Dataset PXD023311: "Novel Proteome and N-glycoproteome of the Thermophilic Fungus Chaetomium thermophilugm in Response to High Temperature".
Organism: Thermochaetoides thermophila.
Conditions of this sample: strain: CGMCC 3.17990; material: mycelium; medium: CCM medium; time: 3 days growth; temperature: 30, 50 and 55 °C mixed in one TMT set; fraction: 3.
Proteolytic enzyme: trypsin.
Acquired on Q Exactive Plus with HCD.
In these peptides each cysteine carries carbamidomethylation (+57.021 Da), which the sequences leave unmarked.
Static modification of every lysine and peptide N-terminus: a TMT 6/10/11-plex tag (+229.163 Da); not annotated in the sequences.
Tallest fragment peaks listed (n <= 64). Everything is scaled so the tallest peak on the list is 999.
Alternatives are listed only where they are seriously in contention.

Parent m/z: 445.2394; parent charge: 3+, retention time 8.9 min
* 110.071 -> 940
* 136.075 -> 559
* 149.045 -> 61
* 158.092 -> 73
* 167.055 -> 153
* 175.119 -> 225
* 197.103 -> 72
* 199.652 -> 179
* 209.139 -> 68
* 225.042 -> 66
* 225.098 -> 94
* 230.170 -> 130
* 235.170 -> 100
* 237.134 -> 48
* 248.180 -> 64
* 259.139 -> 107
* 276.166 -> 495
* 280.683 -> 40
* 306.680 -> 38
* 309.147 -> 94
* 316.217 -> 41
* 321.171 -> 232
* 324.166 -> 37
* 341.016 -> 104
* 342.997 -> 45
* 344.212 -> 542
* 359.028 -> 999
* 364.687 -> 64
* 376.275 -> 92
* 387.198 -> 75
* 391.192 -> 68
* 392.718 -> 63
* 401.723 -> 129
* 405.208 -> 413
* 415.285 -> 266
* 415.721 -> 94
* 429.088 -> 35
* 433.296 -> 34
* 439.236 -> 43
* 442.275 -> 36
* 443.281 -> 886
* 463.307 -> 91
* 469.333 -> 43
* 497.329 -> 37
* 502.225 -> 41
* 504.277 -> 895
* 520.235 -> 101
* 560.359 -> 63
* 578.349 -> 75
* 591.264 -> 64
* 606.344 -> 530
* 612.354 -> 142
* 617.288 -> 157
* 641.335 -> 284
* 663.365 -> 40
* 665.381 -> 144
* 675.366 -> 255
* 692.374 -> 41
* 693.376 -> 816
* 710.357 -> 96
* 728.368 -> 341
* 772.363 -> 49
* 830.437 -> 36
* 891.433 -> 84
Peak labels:
m/z 175.12: y1
m/z 276.17: y2
m/z 405.21: y3
m/z 504.28: y4
m/z 641.34: y5
m/z 321.17: y5++
m/z 728.37: y6
m/z 364.69: y6++
m/z 891.43: y7
m/z 344.21: b1
m/z 443.28: b2
m/z 606.34: b3
m/z 693.38: b4
m/z 830.44: b5
m/z 415.72: b5++
m/z 158.09: y1-NH3
m/z 259.14: y2-NH3
m/z 387.20: y3-H2O
m/z 710.36: y6-H2O
m/z 675.37: b4-H2O
m/z 316.22: a1
m/z 415.29: a2
m/z 578.35: a3
m/z 665.38: a4
m/z 439.24: p-H2O+++
m/z 197.10: int. SH-CO
m/z 209.14: int. HV-CO
m/z 225.10: int. SH
m/z 237.13: int. HV
m/z 324.17: int. SHV
m/z 110.07: imm H
m/z 136.08: imm Y
m/z 230.17: cleaved tag
Proposed peptide: NVYSHVETR
Conf.: confident, 99%
Modified residues: only the fixed ones
Elemental formula: C55[13C]4H93N16[15N]O18
Theoretical neutral mass: 1332.6989 Da
Precursor error: -1.9 ppm
Matched intensity: 74%
Bond coverage: 8 of 8
Protein match: Fatty acid synthase subunit beta (CTHT_0037750, G0S867)
Protein positions: 1505-1513
Neutral mass: 1332.696 Da
Order taken from the database: none